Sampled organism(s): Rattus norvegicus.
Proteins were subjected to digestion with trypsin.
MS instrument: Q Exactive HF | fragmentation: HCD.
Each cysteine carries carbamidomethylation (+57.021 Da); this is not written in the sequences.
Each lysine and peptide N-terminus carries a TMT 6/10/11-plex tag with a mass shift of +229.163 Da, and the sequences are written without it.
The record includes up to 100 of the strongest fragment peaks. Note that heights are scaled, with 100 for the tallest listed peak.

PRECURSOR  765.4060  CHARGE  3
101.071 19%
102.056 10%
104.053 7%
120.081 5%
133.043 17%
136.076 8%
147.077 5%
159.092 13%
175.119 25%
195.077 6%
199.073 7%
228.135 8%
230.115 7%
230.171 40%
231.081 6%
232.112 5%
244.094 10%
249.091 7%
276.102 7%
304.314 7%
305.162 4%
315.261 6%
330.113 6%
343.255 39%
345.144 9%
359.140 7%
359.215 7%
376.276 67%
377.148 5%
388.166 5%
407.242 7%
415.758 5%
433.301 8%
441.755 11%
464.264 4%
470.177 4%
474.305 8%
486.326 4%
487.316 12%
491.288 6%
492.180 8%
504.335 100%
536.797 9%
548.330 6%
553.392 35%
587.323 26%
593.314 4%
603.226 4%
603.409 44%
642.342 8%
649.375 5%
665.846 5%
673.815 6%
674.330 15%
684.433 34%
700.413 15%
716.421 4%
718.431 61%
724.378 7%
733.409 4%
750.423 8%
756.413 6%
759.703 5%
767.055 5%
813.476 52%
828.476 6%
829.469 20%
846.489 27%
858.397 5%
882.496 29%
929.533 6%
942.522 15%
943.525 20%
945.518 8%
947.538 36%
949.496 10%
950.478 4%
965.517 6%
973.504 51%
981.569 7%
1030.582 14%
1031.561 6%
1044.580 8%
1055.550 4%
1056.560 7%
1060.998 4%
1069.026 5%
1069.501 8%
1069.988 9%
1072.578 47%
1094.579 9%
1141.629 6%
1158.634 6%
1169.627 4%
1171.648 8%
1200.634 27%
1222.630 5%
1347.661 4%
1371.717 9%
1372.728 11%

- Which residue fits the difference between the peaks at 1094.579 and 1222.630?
  Between the peaks lies a gap of 128.051, matching glutamine (Q), for which the residue mass is 128.059.

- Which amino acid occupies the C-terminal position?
  Lysine (K)

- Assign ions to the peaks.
  376.276	y1
504.335	y2
603.409	y3
718.431	y4
846.489	y5
947.538	y6
1094.579	y7
1222.630	y8
343.255	b1
553.392	b3
684.433	b4
813.476	b5
973.504	b6
1072.578	b7
1200.634	b8
1347.661	b9
486.326	y2-18
828.476	y5-18
829.469	y5-17
929.533	y6-18
1158.634	y8-64
315.261	a1
945.518	a6
1044.580	a7
228.135	internal-VQ
230.115	internal-TQ
231.081	internal-M(+15.99)T-18
244.094	internal-QD
249.091	internal-M(+15.99)T
276.102	internal-QM(+15.99)
359.140	internal-QM(+15.99)T-18
377.148	internal-QM(+15.99)T
388.166	internal-CVQ
492.180	internal-M(+15.99)TQD
101.071	imm. Q
102.056	imm. E
104.053	imm. M
133.043	imm. C(cam)
230.171	intact tag

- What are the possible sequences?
  LPLMECVQM(+15.99)TQDVQK
Confidence: almost certain, 99%
Next best: none found

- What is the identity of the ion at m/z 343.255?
  That peak, m/z 343.255, is b1: the first residue (L), charge 1+.